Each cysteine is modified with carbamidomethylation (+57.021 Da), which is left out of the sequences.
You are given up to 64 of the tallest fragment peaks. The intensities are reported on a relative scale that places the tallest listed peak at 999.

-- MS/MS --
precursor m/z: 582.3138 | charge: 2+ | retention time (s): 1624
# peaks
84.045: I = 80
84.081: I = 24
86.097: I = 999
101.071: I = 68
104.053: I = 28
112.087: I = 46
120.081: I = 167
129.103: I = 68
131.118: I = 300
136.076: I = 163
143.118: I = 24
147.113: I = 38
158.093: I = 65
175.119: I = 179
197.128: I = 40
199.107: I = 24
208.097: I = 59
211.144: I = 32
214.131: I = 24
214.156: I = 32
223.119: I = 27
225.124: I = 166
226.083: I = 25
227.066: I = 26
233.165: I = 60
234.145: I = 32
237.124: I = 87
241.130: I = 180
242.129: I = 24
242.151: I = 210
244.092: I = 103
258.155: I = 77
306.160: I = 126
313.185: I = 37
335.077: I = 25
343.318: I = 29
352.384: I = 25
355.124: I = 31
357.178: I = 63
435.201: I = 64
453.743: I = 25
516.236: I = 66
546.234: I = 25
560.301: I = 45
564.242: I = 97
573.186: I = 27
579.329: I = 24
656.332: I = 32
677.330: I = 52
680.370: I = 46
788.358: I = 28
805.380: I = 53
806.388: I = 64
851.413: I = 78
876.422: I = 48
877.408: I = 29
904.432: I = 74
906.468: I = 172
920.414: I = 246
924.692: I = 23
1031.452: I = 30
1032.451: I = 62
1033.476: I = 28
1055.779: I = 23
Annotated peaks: 84.045 imm. E-H2O, 86.097 imm. L/I, 112.087 imm. R-NH3, 136.076 imm. Y, 158.093 y1-NH3, 175.119 y1, 241.130 b2-NH3, 258.155 b2, 453.743 y8++, 579.329 y5, 656.332 b6, 680.370 y6, 876.422 b8, 906.468 y8
Peptide: TRPETAYGLR
Est. probability: 99%
Other possibilities: nothing close
PTMs: none; Monoisotopic mass: 1162.6095 Da; Precursor mass error: +3.1 ppm; Intensity explained: 40%; Bonds covered: 6 of 9; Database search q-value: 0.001; Measured neutral mass: 1162.613 Da; Cleavage: one end was not made by the enzyme

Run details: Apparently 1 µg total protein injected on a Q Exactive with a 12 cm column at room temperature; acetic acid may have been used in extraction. The sample was digested using trypsin. The spectra were recorded with HCD fragmentation.